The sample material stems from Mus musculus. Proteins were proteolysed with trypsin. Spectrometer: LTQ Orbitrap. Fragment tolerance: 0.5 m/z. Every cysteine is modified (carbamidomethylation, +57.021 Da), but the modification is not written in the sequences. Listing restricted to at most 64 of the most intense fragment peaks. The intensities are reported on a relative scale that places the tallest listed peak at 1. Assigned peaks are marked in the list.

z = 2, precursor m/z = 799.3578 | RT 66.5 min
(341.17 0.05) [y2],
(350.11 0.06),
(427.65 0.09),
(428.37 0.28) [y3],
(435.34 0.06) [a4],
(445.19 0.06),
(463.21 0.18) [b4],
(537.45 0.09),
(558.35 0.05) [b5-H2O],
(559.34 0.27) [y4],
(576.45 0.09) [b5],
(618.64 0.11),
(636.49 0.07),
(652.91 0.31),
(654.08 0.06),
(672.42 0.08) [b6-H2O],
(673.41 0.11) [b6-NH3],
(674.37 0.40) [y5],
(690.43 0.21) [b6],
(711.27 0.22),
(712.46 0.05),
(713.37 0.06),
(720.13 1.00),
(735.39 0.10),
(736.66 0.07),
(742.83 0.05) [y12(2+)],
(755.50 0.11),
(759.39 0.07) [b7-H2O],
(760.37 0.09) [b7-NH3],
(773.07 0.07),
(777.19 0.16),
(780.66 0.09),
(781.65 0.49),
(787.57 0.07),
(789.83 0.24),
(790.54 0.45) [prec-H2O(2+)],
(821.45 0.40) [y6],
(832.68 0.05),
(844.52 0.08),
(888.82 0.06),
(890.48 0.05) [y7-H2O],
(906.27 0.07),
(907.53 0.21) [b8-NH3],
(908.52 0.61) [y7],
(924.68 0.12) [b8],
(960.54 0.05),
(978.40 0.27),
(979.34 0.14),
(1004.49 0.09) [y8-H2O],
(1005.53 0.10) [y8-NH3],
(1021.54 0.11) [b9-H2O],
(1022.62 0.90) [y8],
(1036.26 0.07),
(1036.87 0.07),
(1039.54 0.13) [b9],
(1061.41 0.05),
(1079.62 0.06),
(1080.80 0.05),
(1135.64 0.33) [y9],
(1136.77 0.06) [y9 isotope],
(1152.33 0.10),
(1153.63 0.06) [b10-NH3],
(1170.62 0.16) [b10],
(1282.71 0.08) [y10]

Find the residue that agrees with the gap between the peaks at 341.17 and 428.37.
The gap equals 87.20 and corresponds to serine (S), which has a residue mass of 87.03.

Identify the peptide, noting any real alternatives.
ISDFLNSFDMSCR[Label:13C(6)], 99%

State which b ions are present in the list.
b4, b5, b6, b8, b9 and b10.